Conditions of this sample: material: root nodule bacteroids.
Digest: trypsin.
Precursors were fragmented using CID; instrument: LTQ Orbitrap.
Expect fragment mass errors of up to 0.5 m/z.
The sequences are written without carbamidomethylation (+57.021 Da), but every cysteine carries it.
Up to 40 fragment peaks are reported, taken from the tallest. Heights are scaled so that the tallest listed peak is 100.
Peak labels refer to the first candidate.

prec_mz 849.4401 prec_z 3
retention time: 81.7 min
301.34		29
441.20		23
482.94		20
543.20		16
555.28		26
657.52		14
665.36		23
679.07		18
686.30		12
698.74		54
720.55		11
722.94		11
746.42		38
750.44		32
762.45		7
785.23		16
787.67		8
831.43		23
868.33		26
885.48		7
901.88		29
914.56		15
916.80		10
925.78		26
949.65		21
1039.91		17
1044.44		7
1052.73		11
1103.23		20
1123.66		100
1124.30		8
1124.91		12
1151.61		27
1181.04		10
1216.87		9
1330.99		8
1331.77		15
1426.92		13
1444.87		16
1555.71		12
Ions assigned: b21 2+ at 1123.66; y8 at 746.42; y3 at 301.34; y17 2+ at 901.88; y5-H2O at 441.20; b10 or y11 at 1103.23; y15-NH3 at 1555.71; y20 2+ at 1052.73; b19 2+ at 1044.44
Proposed peptides:
* IELSSSQQTEINLPFITADASGPK (fairly high, 90%)
Formula: C111H180N28O40
Calculated monoisotopic mass: 2545.2912 Da
Cleavages seen: 5 of 23
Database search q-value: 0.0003
Organism: Rhizobium leguminosarum
Order not fixed by the main ion series: I1-S4, S5-Q7, Q8-I16, T17-D19, A20-S21, G22-K24